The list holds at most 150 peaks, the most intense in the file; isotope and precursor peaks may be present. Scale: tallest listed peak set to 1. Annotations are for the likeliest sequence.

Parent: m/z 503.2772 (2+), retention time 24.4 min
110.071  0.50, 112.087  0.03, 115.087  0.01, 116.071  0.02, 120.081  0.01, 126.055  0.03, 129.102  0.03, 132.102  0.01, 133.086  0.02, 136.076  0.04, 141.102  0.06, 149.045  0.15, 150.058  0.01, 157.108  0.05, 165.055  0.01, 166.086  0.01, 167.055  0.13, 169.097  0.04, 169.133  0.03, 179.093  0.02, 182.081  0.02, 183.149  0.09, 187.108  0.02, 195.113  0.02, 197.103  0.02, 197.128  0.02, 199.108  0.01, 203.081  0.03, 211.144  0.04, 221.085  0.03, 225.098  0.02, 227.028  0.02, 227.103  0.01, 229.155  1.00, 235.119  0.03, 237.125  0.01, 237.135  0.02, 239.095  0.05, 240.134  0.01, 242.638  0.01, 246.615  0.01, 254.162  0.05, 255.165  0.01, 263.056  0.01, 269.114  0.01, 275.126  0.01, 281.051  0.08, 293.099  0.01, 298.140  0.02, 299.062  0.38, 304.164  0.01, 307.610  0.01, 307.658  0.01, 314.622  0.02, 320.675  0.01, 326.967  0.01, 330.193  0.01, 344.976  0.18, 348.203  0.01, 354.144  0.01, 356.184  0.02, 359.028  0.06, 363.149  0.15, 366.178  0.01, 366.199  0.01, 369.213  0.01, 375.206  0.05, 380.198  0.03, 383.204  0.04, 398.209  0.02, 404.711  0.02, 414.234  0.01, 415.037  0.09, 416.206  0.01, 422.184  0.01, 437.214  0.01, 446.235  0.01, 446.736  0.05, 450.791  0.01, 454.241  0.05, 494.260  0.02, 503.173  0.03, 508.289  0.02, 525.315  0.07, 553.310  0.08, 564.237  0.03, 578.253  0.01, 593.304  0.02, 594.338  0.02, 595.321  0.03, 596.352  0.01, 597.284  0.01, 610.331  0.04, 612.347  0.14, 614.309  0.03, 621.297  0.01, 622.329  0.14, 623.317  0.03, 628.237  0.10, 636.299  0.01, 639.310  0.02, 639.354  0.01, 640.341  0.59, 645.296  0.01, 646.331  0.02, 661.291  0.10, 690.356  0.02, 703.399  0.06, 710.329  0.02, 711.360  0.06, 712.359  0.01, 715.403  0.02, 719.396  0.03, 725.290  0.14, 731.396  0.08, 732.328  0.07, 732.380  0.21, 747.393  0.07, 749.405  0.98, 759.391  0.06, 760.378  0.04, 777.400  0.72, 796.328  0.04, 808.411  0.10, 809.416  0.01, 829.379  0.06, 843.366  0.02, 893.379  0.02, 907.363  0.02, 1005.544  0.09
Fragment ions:
  132.102 y1
  229.155 y2
  254.162 b2
  383.204 b3
  454.241 b4
  553.310 b5
  640.341 b6
  320.675 b6^2+
  777.400 b7
  211.144 y2-18
  348.203 y3-18
  237.135 b2-17
  366.178 b3-17
  437.214 b4-17
  622.329 b6-18
  623.317 b6-17
  759.391 b7-18
  760.378 b7-17
  380.198 b7-18^2+
  525.315 a5
  612.347 a6
  749.405 a7
  1005.544 prec
  298.140 int. PEA
  621.297 int. PEAVSH
  110.071 imm. H
  112.087 imm. R-17
  255.165 b2 M+1
Peptide call: RPEAVSHPL (0.99)
Monoisotopic mass: 1004.5403 Da
Mass error: -0.5 ppm
Share of listed intensity explained: 54%
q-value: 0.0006
Protein: 55 kDa erythrocyte membrane protein (MPP1, Q00013)
Residues whose order the peaks leave open: R1-P2

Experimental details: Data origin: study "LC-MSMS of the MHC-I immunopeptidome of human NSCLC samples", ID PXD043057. Sample source (organism): Homo sapiens. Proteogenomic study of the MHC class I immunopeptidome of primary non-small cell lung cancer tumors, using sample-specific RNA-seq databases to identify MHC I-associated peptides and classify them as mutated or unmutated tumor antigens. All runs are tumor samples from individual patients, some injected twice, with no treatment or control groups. Which protease was used? None; the peptides were measured undigested. Note that the instrument was orbitrap.